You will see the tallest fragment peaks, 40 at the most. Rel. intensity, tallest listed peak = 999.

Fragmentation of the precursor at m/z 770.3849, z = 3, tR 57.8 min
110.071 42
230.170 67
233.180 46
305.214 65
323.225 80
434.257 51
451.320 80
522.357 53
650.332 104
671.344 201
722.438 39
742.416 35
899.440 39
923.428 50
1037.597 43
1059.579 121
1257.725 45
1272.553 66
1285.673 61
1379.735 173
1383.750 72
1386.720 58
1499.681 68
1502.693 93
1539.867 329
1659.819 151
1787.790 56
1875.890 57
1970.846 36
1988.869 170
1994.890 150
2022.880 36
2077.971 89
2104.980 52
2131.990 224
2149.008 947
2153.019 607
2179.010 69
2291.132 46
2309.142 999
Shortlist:
1. (tmtpro)-ETDGSETPEPFAAEAK(tmtpro) with a sodium ion in place of a proton (+21.982 Da); the site is not settled 90%
Taxon: Rattus norvegicus
Peak labels:
y1 +K(tmtpro) 451.32
y2 +A 522.36
y4 +AE 722.44
y7 +PFA 1037.60
y9 +PE(na) 1285.67
y10 +T 1386.72
y13 +GSE 1659.82
y15 +TD 1875.89
b1 +(tmtpro)-E 434.26
b3 +TD 650.33
b6 +GSE 923.43
b9 +TPE(na) 1272.55
b14 1787.79
prec 2309.14
cleaved tag 305.21

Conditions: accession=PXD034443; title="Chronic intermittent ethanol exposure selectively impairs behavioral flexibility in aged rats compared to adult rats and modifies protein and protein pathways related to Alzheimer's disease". The specimen is from Rattus norvegicus. The sample: material: hippocampus; time: aged (70 weeks old at start); tmt mix: ethanol gavage and water gavage rats; fraction: 9. Proteolysis: trypsin. MS instrument: Q Exactive HF.